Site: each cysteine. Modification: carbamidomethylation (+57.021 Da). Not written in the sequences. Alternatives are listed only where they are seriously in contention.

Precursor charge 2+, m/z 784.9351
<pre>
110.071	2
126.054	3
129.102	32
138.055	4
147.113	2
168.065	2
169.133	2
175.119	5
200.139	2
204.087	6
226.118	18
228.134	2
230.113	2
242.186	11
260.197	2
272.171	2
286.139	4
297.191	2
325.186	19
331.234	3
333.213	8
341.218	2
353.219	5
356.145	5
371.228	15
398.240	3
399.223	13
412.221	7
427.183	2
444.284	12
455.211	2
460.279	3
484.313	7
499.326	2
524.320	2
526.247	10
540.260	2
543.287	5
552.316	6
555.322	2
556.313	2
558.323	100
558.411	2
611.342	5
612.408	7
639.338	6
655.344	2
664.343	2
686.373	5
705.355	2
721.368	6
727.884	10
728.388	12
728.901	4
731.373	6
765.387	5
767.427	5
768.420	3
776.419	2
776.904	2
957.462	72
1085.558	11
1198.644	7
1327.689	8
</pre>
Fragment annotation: y1 = 175.119, b2 = 242.186, y2 = 272.171, b3-H2O = 353.219, b3 = 371.228, b4 = 484.313, KELK internal = 499.326, y9²⁺ = 543.287, b5 = 612.408, y11-H2O²⁺ = 655.344, y11²⁺ = 664.343, y12²⁺ = 728.388, y6 = 731.373, precursor-NH3²⁺ = 776.419, y8 = 957.462, y9 = 1085.558, y10 = 1198.644, y11 = 1327.689
Possible identities:
- IKELKPEQETTPR (99%)
Modifications: none
Formula: C68H117N19O23
Share of listed intensity explained: 35%
Bonds covered: 8 of 12
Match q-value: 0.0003
Protein: Band 4.1-like protein 1 (Epb41l1, Q9Z2H5)
Protein positions: 479-491
Taxon: Mus musculus
Order not shown by the fragments: P6-E7, Q8-T11

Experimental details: The sample is from Mus musculus. The sample: material: whole brain; genotype: microglia-specific Grb2 knockout (Cx3cr1-Cre Grb2 fl/fl); health: hydrocephalus. The peptides come from proteins digested with trypsin. Spectra were recorded on Q Exactive Plus using HCD fragmentation.